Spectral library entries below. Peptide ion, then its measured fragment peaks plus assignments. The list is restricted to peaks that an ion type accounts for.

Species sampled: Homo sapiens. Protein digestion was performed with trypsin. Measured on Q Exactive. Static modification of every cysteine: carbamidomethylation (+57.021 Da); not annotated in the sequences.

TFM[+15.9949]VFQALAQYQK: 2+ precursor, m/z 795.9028
(200.105,20%) = int(QA),(219.116,49%) = int(M[+15.9949]V-CO),(221.129,59%) = a2,(247.111,38%) = int(M[+15.9949]V),(249.126,48%) = b2
(396.157,75%) = b3,(549.271,39%) = y4-NH3,(566.295,27%) = y4,(637.333,68%) = y5,(750.423,32%) = y6
(821.444,100%) = y7,(932.475,33%) = y8-NH3,(949.524,49%) = y8,(1096.577,65%) = y9
Estimated confidence: 0.99